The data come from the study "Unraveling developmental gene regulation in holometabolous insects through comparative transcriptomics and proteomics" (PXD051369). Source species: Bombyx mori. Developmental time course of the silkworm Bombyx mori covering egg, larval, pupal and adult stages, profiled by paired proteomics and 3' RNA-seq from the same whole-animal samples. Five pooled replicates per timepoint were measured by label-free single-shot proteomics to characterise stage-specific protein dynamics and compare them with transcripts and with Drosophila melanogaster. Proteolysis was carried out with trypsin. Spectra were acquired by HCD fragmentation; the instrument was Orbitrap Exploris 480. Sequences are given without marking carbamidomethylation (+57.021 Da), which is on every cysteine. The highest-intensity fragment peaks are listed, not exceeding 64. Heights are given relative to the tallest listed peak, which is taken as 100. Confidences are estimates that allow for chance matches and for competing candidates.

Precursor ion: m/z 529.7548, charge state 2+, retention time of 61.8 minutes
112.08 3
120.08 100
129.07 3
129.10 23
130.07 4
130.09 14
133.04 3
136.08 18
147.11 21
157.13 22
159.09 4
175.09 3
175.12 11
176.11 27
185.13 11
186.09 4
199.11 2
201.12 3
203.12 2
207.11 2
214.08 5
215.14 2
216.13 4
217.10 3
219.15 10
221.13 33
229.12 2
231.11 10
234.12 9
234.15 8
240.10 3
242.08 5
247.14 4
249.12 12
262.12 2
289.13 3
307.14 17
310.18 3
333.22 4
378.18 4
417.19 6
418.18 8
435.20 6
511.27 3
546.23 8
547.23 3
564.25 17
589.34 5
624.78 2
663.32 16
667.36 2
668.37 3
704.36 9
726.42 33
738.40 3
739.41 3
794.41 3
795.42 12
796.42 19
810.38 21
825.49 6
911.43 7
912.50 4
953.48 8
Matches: {"FTFVEQCK": 0.99}
Precursor error: +4.5 ppm
Intensity explained: 55%
Bond coverage: 7 of 7
Protein match: Chaperonin subunit 6a zeta (692796, Q2F6C3)
Protein positions: 360-367
Order taken from the database: none
Explained peaks:
* 120.08 = Imm-F
* 129.10 = y1-H2O
* 130.09 = y1-NH3
* 133.04 = Imm-C(cam)
* 147.11 = y1
* 201.12 = internal VE-CO
* 219.15 = internal FV-CO
* 221.13 = a2
* 229.12 = internal VE
* 231.11 = b2-H2O
* 247.14 = internal FV
* 249.12 = b2
* 289.13 = y2-H2O
* 307.14 = y2
* 378.18 = b3-H2O
* 417.19 = y3-H2O
* 418.18 = y3-NH3
* 435.20 = y3
* 546.23 = y4-H2O
* 564.25 = y4
* 663.32 = y5
* 810.38 = y6
* 911.43 = y7